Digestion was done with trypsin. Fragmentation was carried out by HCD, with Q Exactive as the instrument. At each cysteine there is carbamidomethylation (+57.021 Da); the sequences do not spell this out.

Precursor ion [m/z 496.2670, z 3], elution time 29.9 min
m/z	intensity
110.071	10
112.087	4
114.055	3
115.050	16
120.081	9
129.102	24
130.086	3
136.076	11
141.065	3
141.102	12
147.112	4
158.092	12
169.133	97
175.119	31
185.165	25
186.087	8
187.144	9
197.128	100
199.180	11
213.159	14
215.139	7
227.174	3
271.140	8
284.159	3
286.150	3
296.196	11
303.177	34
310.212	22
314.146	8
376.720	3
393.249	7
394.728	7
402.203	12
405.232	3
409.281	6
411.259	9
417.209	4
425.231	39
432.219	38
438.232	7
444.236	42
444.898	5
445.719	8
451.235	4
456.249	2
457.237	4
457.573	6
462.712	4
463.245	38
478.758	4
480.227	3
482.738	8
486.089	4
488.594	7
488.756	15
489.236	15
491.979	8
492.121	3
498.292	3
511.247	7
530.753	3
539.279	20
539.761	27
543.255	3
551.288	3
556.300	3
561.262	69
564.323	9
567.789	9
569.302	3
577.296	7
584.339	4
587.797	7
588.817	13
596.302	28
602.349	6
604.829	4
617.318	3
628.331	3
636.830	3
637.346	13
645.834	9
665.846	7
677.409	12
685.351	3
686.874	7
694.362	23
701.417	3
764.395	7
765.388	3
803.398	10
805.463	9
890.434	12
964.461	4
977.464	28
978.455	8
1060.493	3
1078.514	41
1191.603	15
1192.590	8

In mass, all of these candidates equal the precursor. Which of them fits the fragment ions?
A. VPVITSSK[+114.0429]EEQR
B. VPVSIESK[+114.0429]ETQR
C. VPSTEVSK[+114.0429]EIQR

Chosen: A (VPVITSSK[+114.0429]EEQR). In terms of matched b and y ions, the counts are 19 for A, 8 for B and 6 for C.

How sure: very strong
Peaks accounted for: 197.13 = b_2, 169.13 = a_2, 561.26 = y_4, 1078.51 = y_8, 432.22 = y_3, 463.25 = y_11+++, 303.18 = y_2, 175.12 = y_1, 596.30 = y_9++, 977.46 = y_7, 539.76 = y_8++, 185.17 = internal-VI-CO, 694.36 = y_11++, 310.21 = internal-PVI, 1191.60 = y_9, 489.24 = y_7++, 213.16 = internal-VI, 402.20 = y_5++, 890.43 = y_6, 158.09 = y_1-NH3, 296.20 = b_3, 803.40 = y_5, 411.26 = internal-PVIT, 187.14 = internal-IT-CO, 645.83 = y_10++, 445.72 = y_6++, 215.14 = internal-IT, 409.28 = b_4, 417.21 = internal-SSK[+114.0429], 112.09 = immonium R-NH3, 480.23 = y_7-H2O++, 498.29 = internal-PVITS, 543.26 = y_4-H2O, 685.35 = y_11-H2O++, 286.15 = y_2-NH3, 530.75 = y_8-H2O++, 636.83 = y_10-H2O++, 1060.49 = y_8-H2O